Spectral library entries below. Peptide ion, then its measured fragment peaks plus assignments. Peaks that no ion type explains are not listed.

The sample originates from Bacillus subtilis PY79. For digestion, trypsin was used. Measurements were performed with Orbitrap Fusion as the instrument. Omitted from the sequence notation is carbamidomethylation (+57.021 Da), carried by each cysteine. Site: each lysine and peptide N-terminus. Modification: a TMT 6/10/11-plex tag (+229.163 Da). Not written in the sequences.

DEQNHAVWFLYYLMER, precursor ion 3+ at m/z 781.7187
110.071 63 imm. H
120.081 20 imm. F
136.076 15 imm. Y
159.091 10 imm. W
175.119 22 y1
230.171 33 cleaved tag
345.198 6 b1
440.217 11 int(LYY)
454.211 7 b6-NH3²⁺
474.241 8 b2
602.300 24 b3
688.350 19 a4
711.351 6 y5
716.344 100 b4
825.409 90 a5
853.403 89 b5
874.416 20 y6
896.446 12 a6
924.440 51 b6
987.500 19 y7
1023.505 20 b7
1134.568 31 y8
1320.648 39 y9
1356.657 11 b9
1419.718 18 y10
1490.755 7 y11
Posterior probability: 0.99

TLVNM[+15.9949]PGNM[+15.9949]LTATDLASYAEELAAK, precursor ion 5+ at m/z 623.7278
136.076 41 imm. Y
201.087 10 int(AE)
230.171 37 cleaved tag
269.125 10 int(PGN)
331.219 9 b1
376.277 86 y1
416.161 11 int(NM[+15.9949]PG)
444.303 35 b2
447.314 100 y2
518.351 86 y3
543.372 42 b3
631.435 27 y4
657.415 81 b4
740.452 19 b5-CH4SO
760.478 12 y5
804.450 87 b5
889.520 11 y6
960.555 8 y7
1008.567 8 b8-CH4SO
1155.602 22 b9-CH4SO
1202.582 13 b9-NH3
1219.602 55 b9
Posterior probability: 0.98

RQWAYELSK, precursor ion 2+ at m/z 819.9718
230.171 100 cleaved tag
376.277 33 y1
386.272 30 b1
463.309 27 y2
497.305 19 b2-NH3
576.394 21 y3
683.384 22 b3-NH3
705.437 12 y4
754.422 35 b4-NH3
811.461 65 p-NH3²⁺
868.500 17 y5
917.486 18 b5-NH3
939.536 17 y6
1035.556 22 a6
1046.527 46 b6-NH3
1063.553 28 b6
1125.615 14 y7
1159.608 12 b7-NH3
1235.666 12 y8-H2O
1253.673 15 y8
Posterior probability: 0.99